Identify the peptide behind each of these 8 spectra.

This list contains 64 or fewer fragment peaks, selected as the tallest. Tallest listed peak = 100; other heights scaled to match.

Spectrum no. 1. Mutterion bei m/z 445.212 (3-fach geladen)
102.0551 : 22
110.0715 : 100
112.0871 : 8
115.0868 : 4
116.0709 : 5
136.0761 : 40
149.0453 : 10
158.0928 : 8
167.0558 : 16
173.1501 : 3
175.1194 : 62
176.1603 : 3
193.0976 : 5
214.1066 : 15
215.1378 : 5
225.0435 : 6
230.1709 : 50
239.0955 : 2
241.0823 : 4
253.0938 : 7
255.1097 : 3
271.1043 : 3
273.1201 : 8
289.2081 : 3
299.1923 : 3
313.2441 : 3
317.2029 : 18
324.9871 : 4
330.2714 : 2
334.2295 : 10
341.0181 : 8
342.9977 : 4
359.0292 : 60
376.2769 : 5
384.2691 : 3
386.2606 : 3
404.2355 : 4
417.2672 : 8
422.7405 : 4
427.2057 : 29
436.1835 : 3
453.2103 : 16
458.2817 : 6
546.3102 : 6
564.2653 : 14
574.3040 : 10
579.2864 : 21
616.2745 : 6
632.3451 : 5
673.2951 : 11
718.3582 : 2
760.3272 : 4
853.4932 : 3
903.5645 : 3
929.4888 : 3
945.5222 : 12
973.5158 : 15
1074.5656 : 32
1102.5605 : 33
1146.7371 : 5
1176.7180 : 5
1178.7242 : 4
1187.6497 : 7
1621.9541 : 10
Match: [+229.1629]-SQESGYYDR - 99%
Elemental formula: C54[13C]4H85N14[15N]O21
Matched intensity: 36%
Bond coverage: 6 of 8
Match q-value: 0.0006
Observed mass: 1332.614 Da
Residues whose order the peaks leave open: Q2-E3, Y7-D8
Peak identities:
* 175.1194 = y1
* 453.2103 = y3
* 616.2745 = y4
* 673.2951 = y5
* 760.3272 = y6
* 317.2029 = b1
* 574.3040 = b3
* 718.3582 = b5
* 158.0928 = y1-NH3
* 273.1201 = y2-NH3
* 436.1835 = y3-NH3
* 289.2081 = a1
* 417.2672 = a2
* 546.3102 = a3
* 102.0551 = immonium E
* 112.0871 = immonium R-NH3
* 136.0761 = immonium Y
* 230.1709 = cleaved tag

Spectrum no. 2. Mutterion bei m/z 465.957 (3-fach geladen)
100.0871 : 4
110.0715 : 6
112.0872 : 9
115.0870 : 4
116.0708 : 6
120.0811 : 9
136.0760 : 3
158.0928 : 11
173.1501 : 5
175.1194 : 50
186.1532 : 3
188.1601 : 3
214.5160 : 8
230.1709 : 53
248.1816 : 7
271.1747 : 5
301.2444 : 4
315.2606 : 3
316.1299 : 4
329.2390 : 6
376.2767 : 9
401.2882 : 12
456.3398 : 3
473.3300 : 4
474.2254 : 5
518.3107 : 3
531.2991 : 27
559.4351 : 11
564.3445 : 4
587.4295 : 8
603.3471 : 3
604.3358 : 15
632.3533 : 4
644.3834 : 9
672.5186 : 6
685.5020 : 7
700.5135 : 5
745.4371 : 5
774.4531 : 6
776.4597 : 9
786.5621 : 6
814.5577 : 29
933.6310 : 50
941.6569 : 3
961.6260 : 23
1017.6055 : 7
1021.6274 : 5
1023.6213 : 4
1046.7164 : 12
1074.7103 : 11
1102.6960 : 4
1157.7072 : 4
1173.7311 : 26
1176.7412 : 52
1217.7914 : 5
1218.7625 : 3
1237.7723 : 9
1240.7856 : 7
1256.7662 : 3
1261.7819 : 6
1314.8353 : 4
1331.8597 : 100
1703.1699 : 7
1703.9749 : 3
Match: [+229.1629]-K[+229.1629]INFLM[+15.9949]R - 99%
Elemental formula: C58[13C]8H112N14[15N]2O14S
Matched intensity: 41%
Bond coverage: 6 of 6
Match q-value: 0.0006
Observed mass: 1394.849 Da
Residues whose order the peaks leave open: none
Peak identities:
* 175.1194 = y1
* 587.4295 = b1
* 700.5135 = b2
* 814.5577 = b3
* 961.6260 = b4
* 1074.7103 = b5
* 158.0928 = y1-NH3
* 518.3107 = y4-CH4SO
* 632.3533 = y5-CH4SO
* 745.4371 = y6-CH4SO
* 559.4351 = a1
* 672.5186 = a2
* 786.5621 = a3
* 933.6310 = a4
* 1046.7164 = a5
* 112.0872 = immonium R-NH3
* 120.0811 = immonium F
* 230.1709 = cleaved tag

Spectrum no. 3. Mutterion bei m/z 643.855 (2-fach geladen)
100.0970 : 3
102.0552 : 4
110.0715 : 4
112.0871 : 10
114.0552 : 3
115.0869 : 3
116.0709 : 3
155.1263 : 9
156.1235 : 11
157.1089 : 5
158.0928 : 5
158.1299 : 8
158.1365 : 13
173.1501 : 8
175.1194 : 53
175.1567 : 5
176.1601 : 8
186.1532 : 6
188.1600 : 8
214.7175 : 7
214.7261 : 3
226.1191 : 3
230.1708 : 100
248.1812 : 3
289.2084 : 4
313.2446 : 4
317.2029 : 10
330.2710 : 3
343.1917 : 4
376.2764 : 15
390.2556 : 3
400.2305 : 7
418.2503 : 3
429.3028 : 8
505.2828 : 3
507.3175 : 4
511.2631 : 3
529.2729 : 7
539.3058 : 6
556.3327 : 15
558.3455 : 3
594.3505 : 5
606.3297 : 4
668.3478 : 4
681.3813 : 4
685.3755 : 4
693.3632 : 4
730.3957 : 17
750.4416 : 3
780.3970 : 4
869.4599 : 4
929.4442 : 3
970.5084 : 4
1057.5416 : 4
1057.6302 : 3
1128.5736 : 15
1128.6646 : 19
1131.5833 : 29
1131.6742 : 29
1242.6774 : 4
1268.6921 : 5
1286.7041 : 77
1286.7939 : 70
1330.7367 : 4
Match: [+229.1629]-STSTSSMK[+229.1629] - 90%
Elemental formula: C47[13C]8H97N11[15N]2O19S
Matched intensity: 35%
Bond coverage: 7 of 7
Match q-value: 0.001
Observed mass: 1285.695 Da
Residues whose order the peaks leave open: none
Peak identities:
* 376.2764 = y1
* 507.3175 = y2
* 594.3505 = y3
* 681.3813 = y4
* 869.4599 = y6
* 970.5084 = y7
* 317.2029 = b1
* 418.2503 = b2
* 505.2828 = b3
* 606.3297 = b4
* 693.3632 = b5
* 780.3970 = b6
* 289.2084 = a1
* 390.2556 = a2
* 1286.7041 = parent
* 230.1708 = cleaved tag

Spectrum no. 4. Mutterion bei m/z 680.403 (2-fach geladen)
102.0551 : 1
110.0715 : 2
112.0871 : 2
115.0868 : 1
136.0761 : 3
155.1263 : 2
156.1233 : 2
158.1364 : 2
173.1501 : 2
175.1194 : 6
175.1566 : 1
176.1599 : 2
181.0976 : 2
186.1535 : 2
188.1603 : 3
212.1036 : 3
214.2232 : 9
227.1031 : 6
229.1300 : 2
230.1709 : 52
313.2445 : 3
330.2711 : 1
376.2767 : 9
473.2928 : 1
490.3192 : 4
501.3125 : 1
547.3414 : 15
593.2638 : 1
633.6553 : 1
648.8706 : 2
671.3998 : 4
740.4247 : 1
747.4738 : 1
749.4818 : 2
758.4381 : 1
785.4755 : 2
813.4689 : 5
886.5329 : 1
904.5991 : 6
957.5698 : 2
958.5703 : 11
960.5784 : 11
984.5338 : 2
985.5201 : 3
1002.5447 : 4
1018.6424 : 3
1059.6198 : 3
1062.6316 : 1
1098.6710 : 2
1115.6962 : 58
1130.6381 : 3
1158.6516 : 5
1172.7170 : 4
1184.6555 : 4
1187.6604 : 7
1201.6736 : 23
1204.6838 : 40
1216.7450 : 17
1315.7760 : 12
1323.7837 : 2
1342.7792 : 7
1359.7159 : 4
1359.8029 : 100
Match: [+42.0106]-TTPNK[+229.1629]GNK[+229.1629] - 99%
Elemental formula: C53[13C]8H104N14[15N]2O18
Matched intensity: 58%
Bond coverage: 7 of 7
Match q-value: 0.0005
Observed mass: 1358.791 Da
Residues whose order the peaks leave open: none
Peak identities:
* 376.2767 = y1
* 490.3192 = y2
* 547.3414 = y3
* 904.5991 = y4
* 1018.6424 = y5
* 1115.6962 = y6
* 1216.7450 = y7
* 813.4689 = b5
* 984.5338 = b7
* 473.2928 = y2-NH3
* 501.3125 = y5-NH3^2
* 1098.6710 = y6-NH3
* 227.1031 = b2-H2O
* 785.4755 = a5
* 671.3998 = parent-H2O^2
* 1359.8029 = parent
* 740.4247 = PNK[+229.1629]GN internal
* 230.1709 = cleaved tag

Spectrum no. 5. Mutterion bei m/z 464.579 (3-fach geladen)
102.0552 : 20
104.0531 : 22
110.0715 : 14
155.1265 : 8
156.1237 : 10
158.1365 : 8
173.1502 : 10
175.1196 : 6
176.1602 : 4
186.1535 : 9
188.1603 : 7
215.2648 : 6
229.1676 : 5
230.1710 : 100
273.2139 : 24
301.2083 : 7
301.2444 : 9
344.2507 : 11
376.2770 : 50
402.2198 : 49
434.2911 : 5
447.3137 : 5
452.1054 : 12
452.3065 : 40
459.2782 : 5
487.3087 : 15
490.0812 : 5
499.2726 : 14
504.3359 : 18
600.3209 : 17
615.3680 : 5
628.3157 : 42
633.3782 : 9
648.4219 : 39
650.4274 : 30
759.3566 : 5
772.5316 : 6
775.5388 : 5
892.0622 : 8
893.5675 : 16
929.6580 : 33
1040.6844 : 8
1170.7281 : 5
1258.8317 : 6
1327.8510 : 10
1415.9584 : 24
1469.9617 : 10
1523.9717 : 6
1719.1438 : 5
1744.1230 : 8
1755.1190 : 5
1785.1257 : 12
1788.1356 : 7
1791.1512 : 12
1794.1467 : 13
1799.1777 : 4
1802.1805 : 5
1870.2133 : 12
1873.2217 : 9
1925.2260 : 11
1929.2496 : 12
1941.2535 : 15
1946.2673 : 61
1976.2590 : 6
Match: [+229.1629]-GDPEMEQK[+229.1629] - 99%
Elemental formula: C53[13C]8H100N12[15N]2O20S
Matched intensity: 38%
Bond coverage: 6 of 7
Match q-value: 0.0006
Observed mass: 1390.715 Da
Residues whose order the peaks leave open: G1-D2
Peak identities:
* 376.2770 = y1
* 504.3359 = y2
* 633.3782 = y3
* 402.2198 = b2
* 499.2726 = b3
* 628.3157 = b4
* 759.3566 = b5
* 487.3087 = y2-NH3
* 615.3680 = y3-H2O
* 600.3209 = a4
* 102.0552 = immonium E
* 104.0531 = immonium M
* 230.1710 = cleaved tag

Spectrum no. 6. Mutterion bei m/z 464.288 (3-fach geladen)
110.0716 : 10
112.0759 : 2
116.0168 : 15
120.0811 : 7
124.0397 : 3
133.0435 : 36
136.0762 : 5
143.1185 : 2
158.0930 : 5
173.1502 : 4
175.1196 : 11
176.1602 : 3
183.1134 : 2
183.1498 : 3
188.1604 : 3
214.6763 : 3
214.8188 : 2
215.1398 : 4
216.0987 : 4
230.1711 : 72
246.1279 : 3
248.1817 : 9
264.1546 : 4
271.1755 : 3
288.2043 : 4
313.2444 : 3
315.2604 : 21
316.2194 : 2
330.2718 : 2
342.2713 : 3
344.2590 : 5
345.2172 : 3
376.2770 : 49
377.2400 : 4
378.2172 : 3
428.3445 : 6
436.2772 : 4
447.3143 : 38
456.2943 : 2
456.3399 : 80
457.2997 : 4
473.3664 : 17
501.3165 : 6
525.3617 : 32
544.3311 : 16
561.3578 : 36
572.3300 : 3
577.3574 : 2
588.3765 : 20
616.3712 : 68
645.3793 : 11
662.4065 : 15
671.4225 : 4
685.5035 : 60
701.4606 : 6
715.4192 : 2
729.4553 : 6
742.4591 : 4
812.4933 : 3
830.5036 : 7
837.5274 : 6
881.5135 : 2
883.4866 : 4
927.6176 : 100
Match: [+229.1629]-IIC[+57.0215]ITNAK[+229.1629] - 99%
Elemental formula: C56[13C]8H113N13[15N]2O16S
Matched intensity: 57%
Bond coverage: 6 of 7
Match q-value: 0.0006
Observed mass: 1389.842 Da
Residues whose order the peaks leave open: I1-I2
Peak identities:
* 376.2770 = y1
* 447.3143 = y2
* 561.3578 = y3
* 662.4065 = y4
* 456.3399 = b2
* 616.3712 = b3
* 729.4553 = b4
* 830.5036 = b5
* 544.3311 = y3-NH3
* 645.3793 = y4-NH3
* 812.4933 = b5-H2O
* 315.2604 = a1
* 428.3445 = a2
* 588.3765 = a3
* 701.4606 = a4
* 215.1398 = IT internal
* 216.0987 = TN internal
* 133.0435 = immonium C(cam)
* 230.1711 = cleaved tag

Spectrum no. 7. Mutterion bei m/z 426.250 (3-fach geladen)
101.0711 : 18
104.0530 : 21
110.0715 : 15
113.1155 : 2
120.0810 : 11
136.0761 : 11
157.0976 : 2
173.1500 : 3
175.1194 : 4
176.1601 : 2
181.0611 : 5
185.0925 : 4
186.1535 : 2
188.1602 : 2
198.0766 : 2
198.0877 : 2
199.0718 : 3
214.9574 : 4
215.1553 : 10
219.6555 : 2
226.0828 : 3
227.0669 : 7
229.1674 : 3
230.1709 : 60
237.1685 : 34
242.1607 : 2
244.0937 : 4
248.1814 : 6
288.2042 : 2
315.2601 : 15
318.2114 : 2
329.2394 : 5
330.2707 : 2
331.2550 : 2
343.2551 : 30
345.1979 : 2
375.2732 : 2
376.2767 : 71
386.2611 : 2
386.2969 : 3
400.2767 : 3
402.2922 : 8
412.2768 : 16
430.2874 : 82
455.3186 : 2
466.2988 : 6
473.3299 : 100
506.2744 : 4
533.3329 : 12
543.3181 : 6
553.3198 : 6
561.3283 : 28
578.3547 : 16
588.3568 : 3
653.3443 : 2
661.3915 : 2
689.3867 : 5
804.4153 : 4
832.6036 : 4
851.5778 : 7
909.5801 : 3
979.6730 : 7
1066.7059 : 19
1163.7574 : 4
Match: [+229.1629]-ISMQDPK[+229.1629] - 99%
Elemental formula: C50[13C]8H99N11[15N]2O16S
Matched intensity: 71%
Bond coverage: 6 of 6
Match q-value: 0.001
Observed mass: 1275.728 Da
Residues whose order the peaks leave open: none
Peak identities:
* 376.2767 = y1
* 473.3299 = y2
* 237.1685 = y2^2
* 588.3568 = y3
* 343.2551 = b1
* 430.2874 = b2
* 561.3283 = b3
* 689.3867 = b4
* 804.4153 = b5
* 455.3186 = y2-H2O
* 412.2768 = b2-H2O
* 543.3181 = b3-H2O
* 315.2601 = a1
* 402.2922 = a2
* 533.3329 = a3
* 661.3915 = a4
* 244.0937 = QD internal
* 101.0711 = immonium Q
* 104.0530 = immonium M
* 230.1709 = cleaved tag

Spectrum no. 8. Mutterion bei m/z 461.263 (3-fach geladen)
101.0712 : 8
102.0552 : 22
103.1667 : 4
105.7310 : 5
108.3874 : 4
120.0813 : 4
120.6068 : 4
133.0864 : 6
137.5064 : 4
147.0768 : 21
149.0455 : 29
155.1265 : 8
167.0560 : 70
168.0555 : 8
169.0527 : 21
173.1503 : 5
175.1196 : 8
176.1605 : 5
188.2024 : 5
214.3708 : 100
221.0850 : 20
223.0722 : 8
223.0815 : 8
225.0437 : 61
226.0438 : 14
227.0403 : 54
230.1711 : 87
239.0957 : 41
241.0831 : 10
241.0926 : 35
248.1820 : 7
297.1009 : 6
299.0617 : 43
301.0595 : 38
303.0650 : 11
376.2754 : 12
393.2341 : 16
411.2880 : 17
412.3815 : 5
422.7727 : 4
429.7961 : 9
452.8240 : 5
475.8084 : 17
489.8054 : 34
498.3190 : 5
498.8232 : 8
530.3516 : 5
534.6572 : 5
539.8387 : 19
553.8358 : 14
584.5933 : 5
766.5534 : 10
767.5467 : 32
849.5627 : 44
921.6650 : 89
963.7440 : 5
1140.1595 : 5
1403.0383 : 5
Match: [+229.1629]-YVK[+229.1629]EQEQ - 90%
Elemental formula: C56[13C]8H102N12[15N]2O19
Matched intensity: 21%
Bond coverage: 5 of 6
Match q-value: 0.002
Observed mass: 1380.767 Da
Residues whose order the peaks leave open: V2-K3
Peak identities:
* 147.0768 = y1
* 393.2341 = b1
* 849.5627 = b3
* 489.8054 = b4^2
* 553.8358 = b5^2
* 101.0712 = immonium Q
* 102.0552 = immonium E
* 230.1711 = cleaved tag

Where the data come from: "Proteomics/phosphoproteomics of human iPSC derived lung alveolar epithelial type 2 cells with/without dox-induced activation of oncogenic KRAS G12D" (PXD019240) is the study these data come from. Source species: Homo sapiens. Protease used: trypsin. Instrument = Q Exactive HF-X. Processing: isotope clusters collapsed and converted to charge 1; other peaks left as measured.